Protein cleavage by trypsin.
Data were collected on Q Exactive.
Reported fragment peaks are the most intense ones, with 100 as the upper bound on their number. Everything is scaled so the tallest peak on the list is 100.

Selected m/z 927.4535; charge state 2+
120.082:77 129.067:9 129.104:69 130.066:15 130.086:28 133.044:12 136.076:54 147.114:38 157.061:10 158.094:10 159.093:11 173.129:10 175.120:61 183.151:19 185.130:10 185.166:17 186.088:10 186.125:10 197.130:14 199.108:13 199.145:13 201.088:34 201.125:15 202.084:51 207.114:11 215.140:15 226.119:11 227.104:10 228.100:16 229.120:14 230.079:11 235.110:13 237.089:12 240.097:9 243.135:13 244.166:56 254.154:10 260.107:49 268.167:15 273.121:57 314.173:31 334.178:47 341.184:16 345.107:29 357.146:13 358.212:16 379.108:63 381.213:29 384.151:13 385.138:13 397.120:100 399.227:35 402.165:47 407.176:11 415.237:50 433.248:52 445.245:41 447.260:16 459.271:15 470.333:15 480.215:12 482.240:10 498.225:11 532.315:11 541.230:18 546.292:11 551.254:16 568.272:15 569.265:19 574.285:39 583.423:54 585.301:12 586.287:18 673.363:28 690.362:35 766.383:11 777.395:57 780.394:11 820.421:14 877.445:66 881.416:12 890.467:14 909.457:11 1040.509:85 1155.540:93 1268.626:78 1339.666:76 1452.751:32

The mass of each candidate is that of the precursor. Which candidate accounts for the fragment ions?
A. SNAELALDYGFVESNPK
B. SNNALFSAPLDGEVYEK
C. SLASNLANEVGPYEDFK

Final answer: A, SNAELALDYGFVESNPK. For the b and y ions, the match counts are 17 for A, 2 for B and 2 for C.

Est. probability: 99%
Peak identities: [(147.114, "y1"), (244.166, "y2"), (358.212, "y3"), (445.245, "y4"), (574.285, "y5"), (673.363, "y6"), (820.421, "y7"), (877.445, "y8"), (1040.509, "y9"), (1155.540, "y10"), (1268.626, "y11"), (1339.666, "y12"), (1452.751, "y13"), (202.084, "b2"), (273.121, "b3"), (402.165, "b4"), (586.287, "b6"), (129.104, "y1-H2O"), (130.086, "y1-NH3"), (341.184, "y3-NH3"), (384.151, "b4-H2O"), (385.138, "b4-NH3"), (498.225, "b5-NH3"), (568.272, "b6-H2O"), (569.265, "b6-NH3"), (158.094, "int(NA-CO)"), (185.130, "int(LA)"), (186.088, "int(NA)"), (201.088, "int(AE)"), (201.125, "int(LD-CO)"), (215.140, "int(EL-CO)"), (229.120, "int(LD)"), (243.135, "int(EL)"), (314.173, "int(AEL)"), (120.082, "immonium F"), (136.076, "immonium Y")]